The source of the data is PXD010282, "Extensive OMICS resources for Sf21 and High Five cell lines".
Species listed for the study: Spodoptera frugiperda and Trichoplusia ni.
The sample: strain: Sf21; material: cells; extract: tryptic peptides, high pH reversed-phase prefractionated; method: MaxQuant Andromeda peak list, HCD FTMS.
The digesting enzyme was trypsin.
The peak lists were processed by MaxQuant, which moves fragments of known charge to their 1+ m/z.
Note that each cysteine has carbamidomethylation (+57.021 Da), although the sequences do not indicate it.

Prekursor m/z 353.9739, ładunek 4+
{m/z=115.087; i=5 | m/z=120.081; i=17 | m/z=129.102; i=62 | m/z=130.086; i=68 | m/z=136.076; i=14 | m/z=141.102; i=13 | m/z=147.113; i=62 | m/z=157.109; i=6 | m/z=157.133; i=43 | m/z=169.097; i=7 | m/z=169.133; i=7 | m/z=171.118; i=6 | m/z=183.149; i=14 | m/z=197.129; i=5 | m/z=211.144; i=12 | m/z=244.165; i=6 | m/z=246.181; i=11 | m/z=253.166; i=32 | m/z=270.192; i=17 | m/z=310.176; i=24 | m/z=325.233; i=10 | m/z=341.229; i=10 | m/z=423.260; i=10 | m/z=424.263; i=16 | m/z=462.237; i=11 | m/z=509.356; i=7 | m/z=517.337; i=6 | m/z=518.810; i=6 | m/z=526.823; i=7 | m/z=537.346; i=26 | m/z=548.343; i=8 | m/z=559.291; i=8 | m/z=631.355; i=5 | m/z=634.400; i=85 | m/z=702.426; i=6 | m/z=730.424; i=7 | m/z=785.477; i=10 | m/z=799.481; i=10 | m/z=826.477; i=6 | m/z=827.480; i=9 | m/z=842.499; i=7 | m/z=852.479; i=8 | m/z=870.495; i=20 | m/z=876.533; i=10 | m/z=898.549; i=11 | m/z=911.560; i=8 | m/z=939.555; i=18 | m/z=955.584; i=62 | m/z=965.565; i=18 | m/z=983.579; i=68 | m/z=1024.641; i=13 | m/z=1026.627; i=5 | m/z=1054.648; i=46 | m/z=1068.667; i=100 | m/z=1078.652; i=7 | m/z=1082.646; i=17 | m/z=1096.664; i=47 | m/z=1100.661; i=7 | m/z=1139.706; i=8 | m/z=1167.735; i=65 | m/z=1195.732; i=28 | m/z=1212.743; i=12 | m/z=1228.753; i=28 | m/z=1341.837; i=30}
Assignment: AIRPVYRPTIVK
ID confidence: 0.99
Other possibilities: none found
Molecular formula: C66H113N19O15; Precursor mass error: +0.1 ppm; Bond coverage: 6 of 11; Measured neutral mass: 1411.866 Da; Order not shown by the fragments: P4-V5, Y6-I10
Matched peaks: y(1) at 147.113; y(2) at 246.181; y(7) at 876.533; y(10) at 1228.753; y(11) at 1341.837; b(3) at 341.229; b(3)^2+ at 171.118; b(5) at 537.346; y(1)-18 at 129.102; y(1)-17 at 130.086; y(9)-18 at 1054.648; b(9)-18^2+ at 518.810; a(2) at 157.133; a(5) at 509.356; imm Y at 136.076